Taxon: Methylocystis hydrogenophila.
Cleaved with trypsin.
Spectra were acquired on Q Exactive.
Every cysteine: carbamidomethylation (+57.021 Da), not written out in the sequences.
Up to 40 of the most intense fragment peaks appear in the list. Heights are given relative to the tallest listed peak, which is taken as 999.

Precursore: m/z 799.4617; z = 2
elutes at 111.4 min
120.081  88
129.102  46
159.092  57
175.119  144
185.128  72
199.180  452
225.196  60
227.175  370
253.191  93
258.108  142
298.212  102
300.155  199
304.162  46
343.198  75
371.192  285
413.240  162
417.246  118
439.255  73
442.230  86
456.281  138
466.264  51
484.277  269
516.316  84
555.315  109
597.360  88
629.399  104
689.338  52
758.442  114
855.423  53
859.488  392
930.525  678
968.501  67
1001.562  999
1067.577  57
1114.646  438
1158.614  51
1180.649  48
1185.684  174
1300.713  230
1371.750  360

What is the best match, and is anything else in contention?
LLADALAATELVLER
Match probability: 0.99

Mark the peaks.
175.119: y1, 185.128: internal LA, 199.180: a2, 227.175: b2, 258.108: internal ADA, 298.212: b3, 300.155: internal LAD, 304.162: y2, 371.192: internal LADA, 413.240: b4, 417.246: y3, 456.281: a5, 466.264: b5-18, 484.277: b5, 516.316: y4, 597.360: b6, 629.399: y5, 758.442: y6, 859.488: y7, 930.525: y8, 1001.562: y9, 1114.646: y10, 1185.684: y11, 1300.713: y12, 1371.750: y13

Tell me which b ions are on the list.
b2, b3, b4, b5 and b6.

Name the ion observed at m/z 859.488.
m/z 859.488: y7, the last 7 residues (TELVLER), charge 1+.